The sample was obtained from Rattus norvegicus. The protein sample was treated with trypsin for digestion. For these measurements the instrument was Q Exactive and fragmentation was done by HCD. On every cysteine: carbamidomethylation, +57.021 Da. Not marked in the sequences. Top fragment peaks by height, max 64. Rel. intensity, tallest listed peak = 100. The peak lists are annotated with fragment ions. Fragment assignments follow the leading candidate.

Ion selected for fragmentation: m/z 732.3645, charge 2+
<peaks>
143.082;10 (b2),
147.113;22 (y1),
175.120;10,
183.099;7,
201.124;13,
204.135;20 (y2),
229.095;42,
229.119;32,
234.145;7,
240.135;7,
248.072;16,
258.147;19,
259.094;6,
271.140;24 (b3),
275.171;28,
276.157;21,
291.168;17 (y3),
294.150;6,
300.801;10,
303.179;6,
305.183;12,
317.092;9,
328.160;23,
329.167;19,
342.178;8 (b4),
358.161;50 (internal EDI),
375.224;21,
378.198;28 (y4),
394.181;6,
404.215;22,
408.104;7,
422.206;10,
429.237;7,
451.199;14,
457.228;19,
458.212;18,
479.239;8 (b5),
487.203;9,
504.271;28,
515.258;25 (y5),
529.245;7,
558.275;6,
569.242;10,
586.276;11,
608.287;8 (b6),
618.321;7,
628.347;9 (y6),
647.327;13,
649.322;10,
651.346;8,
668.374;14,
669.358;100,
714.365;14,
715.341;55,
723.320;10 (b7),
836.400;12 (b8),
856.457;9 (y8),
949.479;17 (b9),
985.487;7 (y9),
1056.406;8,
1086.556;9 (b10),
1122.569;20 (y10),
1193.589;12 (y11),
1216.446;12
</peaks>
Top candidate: AAQAHEDIIHSSGK
ID confidence: 99%
Modifications: none | Molecular formula: C61H98N20O22 | Monoisotopic mass: 1462.7165 Da | Intensity explained: 31% | Source protein: Quinone oxidoreductase (Cryz, Q6AYT0) | Position in protein: 308-321 | Taxon: Rattus norvegicus | Observed mass: 1462.714 Da | Stretches of unproven order: none